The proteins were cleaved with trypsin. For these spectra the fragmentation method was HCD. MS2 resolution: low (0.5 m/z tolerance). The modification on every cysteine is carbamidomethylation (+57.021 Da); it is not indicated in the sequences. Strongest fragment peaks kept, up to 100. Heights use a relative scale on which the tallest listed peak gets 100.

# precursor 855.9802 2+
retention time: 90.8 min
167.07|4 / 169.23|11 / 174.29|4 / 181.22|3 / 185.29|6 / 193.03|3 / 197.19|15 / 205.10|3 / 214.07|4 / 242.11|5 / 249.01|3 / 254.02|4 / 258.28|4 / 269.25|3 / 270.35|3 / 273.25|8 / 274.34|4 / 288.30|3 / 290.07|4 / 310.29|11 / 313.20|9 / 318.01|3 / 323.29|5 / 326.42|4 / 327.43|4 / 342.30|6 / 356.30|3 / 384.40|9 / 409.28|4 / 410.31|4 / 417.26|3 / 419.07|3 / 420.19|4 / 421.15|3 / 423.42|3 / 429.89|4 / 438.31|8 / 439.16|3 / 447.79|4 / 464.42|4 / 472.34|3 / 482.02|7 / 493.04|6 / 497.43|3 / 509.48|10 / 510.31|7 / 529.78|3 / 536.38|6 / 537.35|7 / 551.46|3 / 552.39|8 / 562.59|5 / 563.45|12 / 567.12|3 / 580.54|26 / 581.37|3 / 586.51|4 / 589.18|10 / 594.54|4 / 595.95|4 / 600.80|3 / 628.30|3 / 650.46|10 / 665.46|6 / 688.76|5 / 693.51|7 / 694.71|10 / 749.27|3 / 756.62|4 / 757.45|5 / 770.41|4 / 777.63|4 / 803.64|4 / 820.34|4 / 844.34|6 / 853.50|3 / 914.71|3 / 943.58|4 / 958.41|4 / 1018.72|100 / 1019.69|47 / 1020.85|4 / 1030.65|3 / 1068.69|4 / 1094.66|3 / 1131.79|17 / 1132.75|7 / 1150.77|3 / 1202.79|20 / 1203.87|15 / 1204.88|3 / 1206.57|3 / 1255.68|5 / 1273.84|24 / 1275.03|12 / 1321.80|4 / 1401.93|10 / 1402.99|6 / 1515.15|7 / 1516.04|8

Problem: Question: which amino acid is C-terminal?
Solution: Arginine [R].

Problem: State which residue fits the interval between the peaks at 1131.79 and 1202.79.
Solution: Spacing 71.00 -> alanine (A), residue mass 71.04.

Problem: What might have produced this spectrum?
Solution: PVLQAALPTAVGEAAFR
Assignment confidence: 99%

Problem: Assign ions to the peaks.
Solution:
a2	169.23
b2	197.19
b3	310.29
b4	438.31
y4	464.42
b5	509.48
a6	552.39
b6-H2O	562.59
b6-NH3	563.45
b6	580.54
b6 M+1	581.37
y6	650.46
b7	693.51
y8-NH3	803.64
y10	1018.72
y10 M+1	1019.69
y11	1131.79
y11 M+1	1132.75
y12	1202.79
y12 M+1	1203.87
y13	1273.84
y13 M+1	1275.03
y14	1401.93
y14 M+1	1402.99

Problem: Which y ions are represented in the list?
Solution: y4, y6, y10, y11, y12, y13 and y14.

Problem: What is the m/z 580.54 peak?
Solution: The peak at m/z 580.54 is the ion b6, which here means the first 6 residues (PVLQAA), charge 1+.